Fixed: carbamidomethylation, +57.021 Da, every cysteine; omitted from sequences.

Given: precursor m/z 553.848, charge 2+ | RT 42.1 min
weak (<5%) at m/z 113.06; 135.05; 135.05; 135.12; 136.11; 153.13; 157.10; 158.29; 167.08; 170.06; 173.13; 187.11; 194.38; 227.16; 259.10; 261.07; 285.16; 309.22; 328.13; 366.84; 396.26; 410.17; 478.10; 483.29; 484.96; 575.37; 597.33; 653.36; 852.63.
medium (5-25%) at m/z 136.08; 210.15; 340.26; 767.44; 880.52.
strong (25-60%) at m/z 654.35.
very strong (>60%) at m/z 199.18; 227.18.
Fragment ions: y1 +K(+6.02) at 153.13, y2 +G at 210.15, y3 +V at 309.22, y4 +S at 396.26, y5 +S at 483.29, y6 +N at 597.33, y7 +G at 654.35, y8 +I at 767.44, y9 +L at 880.52, b2 +LL at 227.18, b3 +L at 340.26, y1-H2O at 135.12, y1-NH3 at 136.11, a2 at 199.18, int(VG) at 157.10, int(SV) at 187.11, int(GNS) at 259.10, int(IGN) at 285.16
Candidate: LLLIGNSSVGK(+6.02)
Assignment confidence: highly likely
Also possible: LLIIGNSSVGK(+6.02), less likely; ILIIGNSSVGK(+6.02), less likely
Mass alone cannot separate the I and L versions.
Modifications: a heavy SILAC label on K11
Bond coverage: 9 of 10
Stretches of unproven order: none

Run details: organism=Mus musculus. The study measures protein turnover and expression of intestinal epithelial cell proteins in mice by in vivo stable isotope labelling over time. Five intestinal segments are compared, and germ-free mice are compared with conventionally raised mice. The peptides come from proteins digested with trypsin. The technique used to fragment the peptides was HCD.